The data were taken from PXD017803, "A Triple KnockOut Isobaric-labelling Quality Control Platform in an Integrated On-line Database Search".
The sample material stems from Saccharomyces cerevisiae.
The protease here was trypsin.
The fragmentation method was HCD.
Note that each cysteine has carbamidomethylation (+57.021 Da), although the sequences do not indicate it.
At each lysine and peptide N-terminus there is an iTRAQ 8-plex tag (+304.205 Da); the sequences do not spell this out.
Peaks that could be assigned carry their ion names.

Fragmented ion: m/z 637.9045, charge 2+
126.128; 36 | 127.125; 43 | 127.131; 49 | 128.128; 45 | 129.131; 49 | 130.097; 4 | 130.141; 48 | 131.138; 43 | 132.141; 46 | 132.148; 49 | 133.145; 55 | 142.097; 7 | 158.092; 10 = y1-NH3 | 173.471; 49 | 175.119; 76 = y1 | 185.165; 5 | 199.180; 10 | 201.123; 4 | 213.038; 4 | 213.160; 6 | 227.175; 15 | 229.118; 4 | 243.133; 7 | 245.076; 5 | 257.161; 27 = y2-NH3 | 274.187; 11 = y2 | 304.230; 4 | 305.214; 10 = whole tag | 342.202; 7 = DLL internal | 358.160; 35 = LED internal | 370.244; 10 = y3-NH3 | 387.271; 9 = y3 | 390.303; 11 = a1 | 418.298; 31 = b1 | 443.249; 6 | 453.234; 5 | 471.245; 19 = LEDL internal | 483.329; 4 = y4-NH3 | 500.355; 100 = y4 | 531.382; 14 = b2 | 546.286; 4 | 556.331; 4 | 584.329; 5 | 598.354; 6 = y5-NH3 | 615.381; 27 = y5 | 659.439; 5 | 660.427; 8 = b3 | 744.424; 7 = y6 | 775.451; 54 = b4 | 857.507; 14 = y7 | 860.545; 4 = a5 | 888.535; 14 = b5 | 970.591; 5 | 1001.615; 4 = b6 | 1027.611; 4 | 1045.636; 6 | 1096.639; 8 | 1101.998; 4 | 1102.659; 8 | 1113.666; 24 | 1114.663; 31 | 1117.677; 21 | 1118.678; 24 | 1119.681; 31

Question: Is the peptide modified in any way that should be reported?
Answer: No modifications to list.

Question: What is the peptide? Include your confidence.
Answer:
#1 ILEDLLVR	0.99

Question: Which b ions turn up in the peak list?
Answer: b1, b2, b3, b4, b5 and b6.

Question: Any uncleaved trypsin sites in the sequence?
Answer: Missed cleavages: none.

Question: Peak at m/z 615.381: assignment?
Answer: Identity of m/z 615.381: y5 - the last 5 residues (DLLVR), charge 1+.